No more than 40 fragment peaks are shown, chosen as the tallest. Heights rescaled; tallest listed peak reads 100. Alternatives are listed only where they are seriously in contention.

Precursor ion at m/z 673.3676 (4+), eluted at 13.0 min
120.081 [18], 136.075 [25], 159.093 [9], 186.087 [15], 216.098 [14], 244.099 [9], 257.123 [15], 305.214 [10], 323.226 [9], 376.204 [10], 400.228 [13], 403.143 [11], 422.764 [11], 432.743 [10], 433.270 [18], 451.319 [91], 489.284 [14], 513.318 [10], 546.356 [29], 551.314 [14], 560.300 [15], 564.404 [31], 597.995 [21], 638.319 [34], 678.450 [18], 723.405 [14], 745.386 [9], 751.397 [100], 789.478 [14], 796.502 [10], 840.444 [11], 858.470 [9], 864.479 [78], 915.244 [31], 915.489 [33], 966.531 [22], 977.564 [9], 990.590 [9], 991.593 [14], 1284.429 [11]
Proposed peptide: (tmtpro)-MDSLLIAGQINTYC(cam)QNIK(tmtpro), probability 90%
Elemental formula: C105[13C]14H198N26[15N]4O35S2
Explained intensity: 58%
Bond coverage: 8 of 17
Taxon: Homo sapiens
Precursor neutral mass: 2689.441 Da
Peaks accounted for:
751.397  b4
451.319  y1
864.479  b5
638.319  b3
564.404  y2
136.075  imm Y
966.531  y5
678.450  y3
186.087  int(GQ)
257.123  int(AGQ)
789.478  y4-NH3
216.098  int(NT)
723.405  a4
305.214  tag ion
977.564  b6

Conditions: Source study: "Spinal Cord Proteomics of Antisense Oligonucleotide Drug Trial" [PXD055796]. Sample origin: Homo sapiens. Proteolytic enzyme: trypsin. Note that the data were acquired on Orbitrap Astral with HCD fragmentation.